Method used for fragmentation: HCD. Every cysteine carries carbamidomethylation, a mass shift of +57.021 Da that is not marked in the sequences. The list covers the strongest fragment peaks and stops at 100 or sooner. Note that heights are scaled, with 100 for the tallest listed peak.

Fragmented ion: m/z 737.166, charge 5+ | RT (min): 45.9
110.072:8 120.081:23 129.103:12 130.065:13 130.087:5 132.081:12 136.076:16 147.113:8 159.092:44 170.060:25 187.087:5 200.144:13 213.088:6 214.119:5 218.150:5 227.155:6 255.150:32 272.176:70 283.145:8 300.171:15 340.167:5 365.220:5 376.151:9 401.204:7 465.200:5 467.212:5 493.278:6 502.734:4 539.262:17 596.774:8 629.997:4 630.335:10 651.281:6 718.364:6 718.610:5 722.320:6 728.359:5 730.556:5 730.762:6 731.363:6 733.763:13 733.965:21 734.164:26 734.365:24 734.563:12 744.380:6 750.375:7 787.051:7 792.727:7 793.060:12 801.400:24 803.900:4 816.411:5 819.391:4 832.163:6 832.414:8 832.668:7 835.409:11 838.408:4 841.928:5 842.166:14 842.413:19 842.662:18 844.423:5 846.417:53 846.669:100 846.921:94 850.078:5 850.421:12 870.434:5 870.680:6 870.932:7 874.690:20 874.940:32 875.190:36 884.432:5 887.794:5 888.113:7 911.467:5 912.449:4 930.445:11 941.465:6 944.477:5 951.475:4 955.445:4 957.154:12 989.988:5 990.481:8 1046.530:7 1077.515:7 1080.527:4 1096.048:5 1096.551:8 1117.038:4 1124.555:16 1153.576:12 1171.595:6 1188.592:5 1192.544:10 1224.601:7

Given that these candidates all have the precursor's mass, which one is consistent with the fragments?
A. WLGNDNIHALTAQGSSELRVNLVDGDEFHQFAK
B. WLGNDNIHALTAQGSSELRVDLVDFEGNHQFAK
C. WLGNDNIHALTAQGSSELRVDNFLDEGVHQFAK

Answer B: WLGNDNIHALTAQGSSELRVDLVDFEGNHQFAK. The b and y ions that match come to 17 for A, 23 for B and 17 for C.

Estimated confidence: 99%
Interpreted peaks: 110.07 immonium H, 120.08 immonium F, 129.10 y1-H2O, 130.09 y1-NH3, 147.11 y1, 159.09 immonium W, 218.15 y2, 272.18 a2, 300.17 b2, 365.22 y3, 401.20 y7++, 467.21 b8-NH3++, 493.28 y4, 502.73 b9-NH3++, 539.26 y9++, 596.77 y10++, 630.00 y16+++, 630.34 y5, 733.76 precursor-NH3^5, 733.97 precursor-NH3^5 isotope, 734.16 precursor-NH3^5 2nd isotope, 734.37 precursor-NH3^5 3rd isotope, 744.38 y6, 792.73 y21+++, 793.06 y21+++ isotope, 801.40 y7, 816.41 y22+++, 850.08 y23+++, 911.47 y25+++, 930.45 y8, 957.15 y26+++, 1077.52 y9, 1096.05 y19++, 1096.55 y19++ isotope, 1124.56 y20++, 1188.59 y21++, 1192.54 y10